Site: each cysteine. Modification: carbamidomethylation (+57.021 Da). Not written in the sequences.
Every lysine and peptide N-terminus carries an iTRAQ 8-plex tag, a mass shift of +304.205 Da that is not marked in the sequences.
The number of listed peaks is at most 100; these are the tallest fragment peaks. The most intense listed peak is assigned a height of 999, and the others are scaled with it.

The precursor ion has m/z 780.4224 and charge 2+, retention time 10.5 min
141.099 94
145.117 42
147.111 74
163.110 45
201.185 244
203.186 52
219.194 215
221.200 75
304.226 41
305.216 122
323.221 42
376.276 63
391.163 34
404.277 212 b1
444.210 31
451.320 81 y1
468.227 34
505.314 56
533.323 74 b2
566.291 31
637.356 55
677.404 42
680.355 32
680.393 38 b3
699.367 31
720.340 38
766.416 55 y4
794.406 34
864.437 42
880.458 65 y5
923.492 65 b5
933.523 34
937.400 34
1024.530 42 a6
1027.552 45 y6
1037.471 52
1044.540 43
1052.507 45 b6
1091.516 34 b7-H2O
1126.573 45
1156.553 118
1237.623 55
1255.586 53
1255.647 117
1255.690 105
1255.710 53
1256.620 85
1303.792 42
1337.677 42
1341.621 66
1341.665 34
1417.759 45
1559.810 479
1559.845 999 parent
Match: VEFNEEGK (highly likely)
Molecular formula: C55[13C]14H110N16[15N]2O22
Precursor error: -9.6 ppm
Intensity explained: 36%
Bonds covered: 7 of 7
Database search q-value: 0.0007
Neutral mass: 1558.830 Da
Stretches of unproven order: none

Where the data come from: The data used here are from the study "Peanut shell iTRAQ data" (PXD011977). Sample from Arachis hypogaea. The sample: run type: fraction series; material: shell; extract: high-pH reversed-phase peptide fraction; itraq channels: mixed treatment conditions. Proteins were subjected to digestion with trypsin. Spectra from TripleTOF 5600.